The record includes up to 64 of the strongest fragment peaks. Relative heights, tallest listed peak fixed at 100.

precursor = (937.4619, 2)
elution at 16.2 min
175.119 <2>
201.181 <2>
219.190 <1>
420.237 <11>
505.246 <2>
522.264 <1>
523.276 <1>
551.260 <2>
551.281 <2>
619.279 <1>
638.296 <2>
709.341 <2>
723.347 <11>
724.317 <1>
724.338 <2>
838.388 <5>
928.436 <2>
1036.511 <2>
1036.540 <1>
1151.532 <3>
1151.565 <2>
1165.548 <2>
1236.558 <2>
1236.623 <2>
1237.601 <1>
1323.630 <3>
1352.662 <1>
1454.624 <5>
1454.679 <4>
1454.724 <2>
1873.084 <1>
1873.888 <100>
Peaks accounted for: [(175.12, "y(1)"), (522.26, "y(4)"), (723.35, "y(6)"), (1036.51, "y(9)"), (1165.55, "y(10)"), (1323.63, "y(12)"), (1454.68, "y(13)"), (420.24, "b(1)"), (551.28, "b(2)"), (709.34, "b(4)"), (838.39, "b(5)"), (1036.54, "b(7)"), (1151.57, "b(8)"), (505.25, "y(4)-NH3"), (619.28, "y(5)-NH3"), (523.28, "a(2)"), (928.44, "precursor-H2O^2"), (1873.89, "precursor")]
Peptide: [iTRAQ8plex]-DMSAEVVDSNPYSR (99%)
Formula: C71[13C]7H124N21[15N]O29S; Bond coverage: 8 of 13; Measured neutral mass: 1872.909 Da; Order not fixed by the main ion series: S3-A4, S9-N10, P11-S13

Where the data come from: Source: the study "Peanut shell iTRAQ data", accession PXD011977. Material from Arachis hypogaea was analysed. Sample conditions: run type: fraction series; material: shell; extract: high-pH reversed-phase peptide fraction; itraq channels: mixed treatment conditions. Peptides were generated by digestion with trypsin. Instrument | TripleTOF 5600.